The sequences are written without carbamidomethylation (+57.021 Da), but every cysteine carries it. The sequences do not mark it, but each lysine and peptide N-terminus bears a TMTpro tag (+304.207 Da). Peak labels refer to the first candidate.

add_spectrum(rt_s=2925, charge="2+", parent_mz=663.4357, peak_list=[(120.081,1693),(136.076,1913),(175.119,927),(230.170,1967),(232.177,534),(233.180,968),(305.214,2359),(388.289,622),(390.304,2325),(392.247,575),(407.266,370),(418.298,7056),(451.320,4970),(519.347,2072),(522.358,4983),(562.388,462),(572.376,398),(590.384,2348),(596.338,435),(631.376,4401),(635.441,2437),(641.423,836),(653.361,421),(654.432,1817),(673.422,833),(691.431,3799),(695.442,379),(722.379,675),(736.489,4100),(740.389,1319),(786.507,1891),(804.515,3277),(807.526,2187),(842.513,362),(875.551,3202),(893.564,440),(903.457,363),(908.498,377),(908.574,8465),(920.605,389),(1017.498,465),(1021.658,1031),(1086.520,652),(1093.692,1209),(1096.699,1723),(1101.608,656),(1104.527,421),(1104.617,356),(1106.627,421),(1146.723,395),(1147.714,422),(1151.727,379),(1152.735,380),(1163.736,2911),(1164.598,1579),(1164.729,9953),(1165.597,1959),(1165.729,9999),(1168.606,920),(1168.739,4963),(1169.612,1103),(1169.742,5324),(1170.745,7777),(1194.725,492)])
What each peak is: 305.214: whole tag, 390.304: a1, 418.298: b1, 451.320: y1, 519.347: b2, 522.358: y2, 562.388: a3, 572.376: b3-H2O, 590.384: b3, 635.441: y3, 654.432: parent-H2O(2+), 673.422: b4-H2O, 691.431: b4, 736.489: y4, 786.507: b5-H2O, 804.515: b5, 807.526: y5, 875.551: b6, 908.574: y6
Leading candidate: ITATIAK, near certain
Elemental formula: C48[13C]14H110N10[15N]4O16 | Mass error: -0.5 ppm | Explained intensity: 44% | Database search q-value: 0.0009 | Neutral mass: 1324.857 Da

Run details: The sample material stems from Mus musculus. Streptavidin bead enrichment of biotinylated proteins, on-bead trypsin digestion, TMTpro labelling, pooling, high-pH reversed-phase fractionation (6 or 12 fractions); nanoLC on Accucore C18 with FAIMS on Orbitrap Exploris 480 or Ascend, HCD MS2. Conditions of this sample: extract: streptavidin-enriched biotinylated proteins; fraction: fraction 9. Proteins were cut into peptides with trypsin. Fragmentation = HCD.